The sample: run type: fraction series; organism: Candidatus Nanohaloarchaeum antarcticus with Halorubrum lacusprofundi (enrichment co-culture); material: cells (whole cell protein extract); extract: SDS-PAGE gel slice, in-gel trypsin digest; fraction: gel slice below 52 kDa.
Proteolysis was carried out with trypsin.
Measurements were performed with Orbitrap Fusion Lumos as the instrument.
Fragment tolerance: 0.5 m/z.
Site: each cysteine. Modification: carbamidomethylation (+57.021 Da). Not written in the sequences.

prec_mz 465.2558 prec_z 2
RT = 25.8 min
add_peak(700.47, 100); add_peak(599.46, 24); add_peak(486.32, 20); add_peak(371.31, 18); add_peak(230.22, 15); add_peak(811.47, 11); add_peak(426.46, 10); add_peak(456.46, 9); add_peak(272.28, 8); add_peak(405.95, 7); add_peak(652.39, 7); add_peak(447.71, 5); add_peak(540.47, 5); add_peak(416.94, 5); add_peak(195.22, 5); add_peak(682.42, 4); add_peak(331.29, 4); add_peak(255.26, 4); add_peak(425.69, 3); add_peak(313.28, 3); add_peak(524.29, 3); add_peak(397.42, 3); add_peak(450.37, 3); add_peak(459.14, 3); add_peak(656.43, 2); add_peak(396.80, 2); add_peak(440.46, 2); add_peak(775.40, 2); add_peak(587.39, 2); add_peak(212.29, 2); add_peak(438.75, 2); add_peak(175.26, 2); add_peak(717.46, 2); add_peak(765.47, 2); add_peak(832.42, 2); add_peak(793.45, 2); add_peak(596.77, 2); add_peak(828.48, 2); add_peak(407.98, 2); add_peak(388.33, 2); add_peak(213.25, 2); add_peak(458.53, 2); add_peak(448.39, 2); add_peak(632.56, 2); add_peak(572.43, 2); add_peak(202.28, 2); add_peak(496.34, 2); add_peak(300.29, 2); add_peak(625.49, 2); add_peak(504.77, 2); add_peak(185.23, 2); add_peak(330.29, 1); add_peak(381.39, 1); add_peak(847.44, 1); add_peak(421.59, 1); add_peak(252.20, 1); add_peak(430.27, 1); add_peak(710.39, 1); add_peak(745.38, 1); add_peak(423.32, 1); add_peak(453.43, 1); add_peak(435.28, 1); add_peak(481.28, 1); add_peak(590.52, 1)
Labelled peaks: 175.26 is y1 | 272.28 is y2 | 371.31 is y3 | 486.32 is y4 | 599.46 is y5 | 700.47 is y6 | 230.22 is b2 | 331.29 is b3 | 255.26 is y2-NH3 | 682.42 is y6-H2O | 811.47 is y7-NH3 | 212.29 is b2-H2O | 313.28 is b3-H2O | 426.46 is b4-H2O | 456.46 is parent-H2O(2+)
Leading candidate: TQTLDVPR
How sure: 70%
Competing matches: TQTIDVPR (30%)
The I/L forms fit the peaks equally well.
Observed mass: 928.497 Da